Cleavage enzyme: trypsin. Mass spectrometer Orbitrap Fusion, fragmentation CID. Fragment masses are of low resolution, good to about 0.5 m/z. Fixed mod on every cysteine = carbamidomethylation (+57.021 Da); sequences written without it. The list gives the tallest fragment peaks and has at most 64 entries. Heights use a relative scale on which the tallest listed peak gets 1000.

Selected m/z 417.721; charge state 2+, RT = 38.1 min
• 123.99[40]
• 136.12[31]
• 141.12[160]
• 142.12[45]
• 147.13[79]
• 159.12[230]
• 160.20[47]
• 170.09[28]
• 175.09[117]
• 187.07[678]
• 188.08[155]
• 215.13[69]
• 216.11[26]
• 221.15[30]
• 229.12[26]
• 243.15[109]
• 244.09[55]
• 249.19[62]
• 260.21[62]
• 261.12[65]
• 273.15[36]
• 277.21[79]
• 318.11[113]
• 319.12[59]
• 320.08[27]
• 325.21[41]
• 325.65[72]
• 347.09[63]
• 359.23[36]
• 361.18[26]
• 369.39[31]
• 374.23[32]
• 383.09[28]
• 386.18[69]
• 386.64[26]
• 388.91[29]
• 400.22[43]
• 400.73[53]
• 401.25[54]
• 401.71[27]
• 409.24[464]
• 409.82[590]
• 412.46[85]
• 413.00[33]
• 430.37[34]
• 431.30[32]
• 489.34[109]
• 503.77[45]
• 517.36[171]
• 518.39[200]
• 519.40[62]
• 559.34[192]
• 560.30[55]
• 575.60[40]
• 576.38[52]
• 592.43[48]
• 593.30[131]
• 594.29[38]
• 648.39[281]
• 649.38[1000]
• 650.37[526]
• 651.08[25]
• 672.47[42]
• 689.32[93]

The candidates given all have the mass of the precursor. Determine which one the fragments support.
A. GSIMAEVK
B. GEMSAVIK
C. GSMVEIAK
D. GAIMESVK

GEMSAVIK, candidate B. In terms of matched b and y ions, the counts are 2 for A, 11 for B, 4 for C and 3 for D.

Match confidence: 0.99
Explained peaks: y(1) (147.13) | y(2) (260.21) | y(3) (359.23) | y(4) (430.37) | y(5) (517.36) | y(6) (648.39) | b(2) (187.07) | b(3) (318.11) | y(2)-NH3 (243.15) | a(2) (159.12)